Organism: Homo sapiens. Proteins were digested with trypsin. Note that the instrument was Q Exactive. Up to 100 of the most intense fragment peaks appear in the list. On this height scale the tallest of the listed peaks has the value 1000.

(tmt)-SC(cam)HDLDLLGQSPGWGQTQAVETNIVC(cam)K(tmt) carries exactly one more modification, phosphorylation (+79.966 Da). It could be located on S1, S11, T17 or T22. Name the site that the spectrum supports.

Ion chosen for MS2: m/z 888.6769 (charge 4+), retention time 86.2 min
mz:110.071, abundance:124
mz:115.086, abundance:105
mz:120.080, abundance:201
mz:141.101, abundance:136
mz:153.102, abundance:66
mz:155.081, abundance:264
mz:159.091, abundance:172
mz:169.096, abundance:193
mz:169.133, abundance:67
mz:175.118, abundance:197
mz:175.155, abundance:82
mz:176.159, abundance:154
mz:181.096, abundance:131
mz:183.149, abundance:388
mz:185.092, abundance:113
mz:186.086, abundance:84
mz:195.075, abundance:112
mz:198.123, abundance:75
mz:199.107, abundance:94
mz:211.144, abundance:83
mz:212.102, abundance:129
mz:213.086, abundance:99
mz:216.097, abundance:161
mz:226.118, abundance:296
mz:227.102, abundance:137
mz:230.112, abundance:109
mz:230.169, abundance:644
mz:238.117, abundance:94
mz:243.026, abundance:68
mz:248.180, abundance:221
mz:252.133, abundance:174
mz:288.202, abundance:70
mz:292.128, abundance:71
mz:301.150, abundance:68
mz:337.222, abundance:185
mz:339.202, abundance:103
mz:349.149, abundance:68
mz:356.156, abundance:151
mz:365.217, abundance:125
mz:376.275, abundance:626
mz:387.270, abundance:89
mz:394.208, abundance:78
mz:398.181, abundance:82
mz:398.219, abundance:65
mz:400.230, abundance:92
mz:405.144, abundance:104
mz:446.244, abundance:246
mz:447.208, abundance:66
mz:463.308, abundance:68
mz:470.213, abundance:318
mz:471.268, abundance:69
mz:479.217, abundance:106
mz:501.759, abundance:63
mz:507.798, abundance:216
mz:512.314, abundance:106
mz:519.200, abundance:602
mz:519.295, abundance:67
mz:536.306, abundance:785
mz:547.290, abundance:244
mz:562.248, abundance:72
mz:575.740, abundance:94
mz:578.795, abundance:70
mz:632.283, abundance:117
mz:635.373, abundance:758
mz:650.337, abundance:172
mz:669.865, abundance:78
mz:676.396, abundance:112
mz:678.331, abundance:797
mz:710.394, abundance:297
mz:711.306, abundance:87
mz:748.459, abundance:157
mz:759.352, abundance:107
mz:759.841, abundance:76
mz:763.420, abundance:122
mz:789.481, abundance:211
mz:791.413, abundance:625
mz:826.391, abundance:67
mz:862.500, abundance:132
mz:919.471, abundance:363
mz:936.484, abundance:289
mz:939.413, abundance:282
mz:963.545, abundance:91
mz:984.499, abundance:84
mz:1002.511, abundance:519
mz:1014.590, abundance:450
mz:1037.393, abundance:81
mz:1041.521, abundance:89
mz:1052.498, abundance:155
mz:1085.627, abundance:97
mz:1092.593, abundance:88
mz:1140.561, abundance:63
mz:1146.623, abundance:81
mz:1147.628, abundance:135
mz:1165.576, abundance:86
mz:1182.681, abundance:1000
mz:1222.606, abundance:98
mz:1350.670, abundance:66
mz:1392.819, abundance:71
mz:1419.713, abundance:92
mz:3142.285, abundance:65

Answer: S1 ((tmt)-S(ph)C(cam)HDLDLLGQSPGWGQTQAVETNIVC(cam)K(tmt)). Ion(s) b(4)²⁺ at 405.144, b(6)²⁺ at 519.200 and b(8)²⁺ at 632.283: match for S1, no match for S11. b(4)²⁺ at 405.144, b(6)²⁺ at 519.200 and b(8)²⁺ at 632.283 will fit S1 but will not fit T17. ion(s): b(4)²⁺ at 405.144, b(6)²⁺ at 519.200 and b(8)²⁺ at 632.283 | fits: S1 | does not fit: T22.

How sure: 90%
Fragment matches: 110.071 = imm(H), 159.091 = imm(W), 230.169 = whole tag, 301.150 = int TQA, 356.156 = b(4)-H3PO4²⁺, 376.275 = y(1), 398.181 = int PGWG, 405.144 = b(4)²⁺, 470.213 = b(6)-H3PO4²⁺, 519.200 = b(6)²⁺, 536.306 = y(2), 575.740 = b(7)²⁺, 632.283 = b(8)²⁺, 635.373 = y(3), 711.306 = b(4)-H3PO4, 748.459 = y(4), 862.500 = y(5), 939.413 = b(6)-H3PO4, 963.545 = y(6), 1037.393 = b(6), 1052.498 = b(7)-H3PO4, 1092.593 = y(7), 1165.576 = b(8)-H3PO4, 1222.606 = b(9)-H3PO4, 1350.670 = b(10)-H3PO4